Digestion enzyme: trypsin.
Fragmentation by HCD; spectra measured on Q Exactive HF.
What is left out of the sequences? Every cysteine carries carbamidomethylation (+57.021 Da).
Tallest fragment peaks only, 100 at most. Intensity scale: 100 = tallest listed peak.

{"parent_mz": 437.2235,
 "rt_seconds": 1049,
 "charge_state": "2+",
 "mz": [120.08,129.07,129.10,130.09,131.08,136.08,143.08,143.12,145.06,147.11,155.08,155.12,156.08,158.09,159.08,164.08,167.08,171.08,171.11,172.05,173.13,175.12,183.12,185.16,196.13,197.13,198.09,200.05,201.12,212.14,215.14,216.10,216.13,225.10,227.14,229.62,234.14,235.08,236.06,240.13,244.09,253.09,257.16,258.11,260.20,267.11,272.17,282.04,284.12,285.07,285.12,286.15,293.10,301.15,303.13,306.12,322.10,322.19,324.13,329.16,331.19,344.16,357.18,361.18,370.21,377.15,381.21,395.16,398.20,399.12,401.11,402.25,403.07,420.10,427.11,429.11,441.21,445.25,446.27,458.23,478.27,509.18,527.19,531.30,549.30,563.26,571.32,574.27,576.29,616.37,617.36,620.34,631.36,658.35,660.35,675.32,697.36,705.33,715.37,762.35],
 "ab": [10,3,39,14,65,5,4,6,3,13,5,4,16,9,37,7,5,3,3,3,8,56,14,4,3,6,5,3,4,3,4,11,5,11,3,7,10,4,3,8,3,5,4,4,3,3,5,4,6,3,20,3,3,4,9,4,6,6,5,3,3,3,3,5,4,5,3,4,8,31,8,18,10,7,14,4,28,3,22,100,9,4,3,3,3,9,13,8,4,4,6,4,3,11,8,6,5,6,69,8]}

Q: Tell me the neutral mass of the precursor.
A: Subtract 1.00728 from the m/z and multiply the result by 2: 872.432 Da.

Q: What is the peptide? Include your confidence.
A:
1. SAGSIPGER: very high, 99%

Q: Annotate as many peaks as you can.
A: 458.23 -> y4 | 715.37 -> y7 | 131.08 -> a2 | 175.12 -> y1 | 159.08 -> b2 | 441.21 -> y4-NH3 | 285.12 -> b4-H2O | 571.32 -> y5 | 216.10 -> b3 | 658.35 -> y6 | 303.13 -> b4 | 158.09 -> y1-NH3 | 173.13 -> int SI-CO | 398.20 -> b5-H2O | 229.62 -> y4++ | 284.12 -> int PGE | 155.08 -> int PG | 361.18 -> y3 | 697.36 -> y7-H2O | 198.09 -> b3-H2O | 201.12 -> int SI | 145.06 -> int GS | 129.07 -> int AG | 286.15 -> y2-H2O | 344.16 -> y3-NH3

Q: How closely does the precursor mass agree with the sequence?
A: The calculated m/z equals 437.2249; accordingly, the error equals -3.1 ppm.